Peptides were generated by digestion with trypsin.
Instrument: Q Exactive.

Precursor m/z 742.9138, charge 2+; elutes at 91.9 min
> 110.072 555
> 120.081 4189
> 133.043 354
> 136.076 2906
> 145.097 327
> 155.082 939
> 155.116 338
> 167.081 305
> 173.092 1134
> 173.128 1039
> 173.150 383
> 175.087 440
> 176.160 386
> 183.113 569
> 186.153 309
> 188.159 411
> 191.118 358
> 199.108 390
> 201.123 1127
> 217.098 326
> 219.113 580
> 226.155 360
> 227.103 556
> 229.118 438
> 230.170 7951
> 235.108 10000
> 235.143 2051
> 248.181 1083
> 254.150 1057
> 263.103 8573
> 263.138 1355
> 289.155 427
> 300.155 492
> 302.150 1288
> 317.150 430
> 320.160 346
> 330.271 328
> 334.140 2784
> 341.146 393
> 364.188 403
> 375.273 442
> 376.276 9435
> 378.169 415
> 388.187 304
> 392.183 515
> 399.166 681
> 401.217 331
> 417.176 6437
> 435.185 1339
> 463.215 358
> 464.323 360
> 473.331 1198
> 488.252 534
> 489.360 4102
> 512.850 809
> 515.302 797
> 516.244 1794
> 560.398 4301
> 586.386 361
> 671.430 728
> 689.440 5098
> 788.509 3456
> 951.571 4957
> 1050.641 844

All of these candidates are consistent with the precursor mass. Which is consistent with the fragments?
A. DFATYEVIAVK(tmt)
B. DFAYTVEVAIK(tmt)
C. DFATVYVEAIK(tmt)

Answer: C
Matched b and y ions per candidate: 5 for A, 6 for B and 10 for C.

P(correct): 99%
What each peak is: 120.08 is F immonium, 136.08 is Y immonium, 145.10 is AT-CO internal, 155.08 is AT-H2O internal, 173.09 is AT internal, 173.13 is TV-CO internal, 183.11 is TV-H2O internal, 191.12 is FA-CO internal, 201.12 is TV internal, 219.11 is FA internal, 229.12 is VE internal, 230.17 is whole tag, 235.11 is a2+, 235.14 is VY-CO internal, 263.10 is b2+, 263.14 is VY internal, 300.16 is VEA internal, 302.15 is FAT-H2O internal, 320.16 is FAT internal, 334.14 is b3+, 364.19 is TVY internal, 376.28 is y1+, 392.18 is YVE internal, 417.18 is b4-H2O+, 435.19 is b4+, 463.22 is YVEA internal, 489.36 is y2+, 516.24 is b5-H2O+, 560.40 is y3+, 671.43 is y4-H2O+, 689.44 is y4+, 788.51 is y5+, 951.57 is y6+, 1050.64 is y7+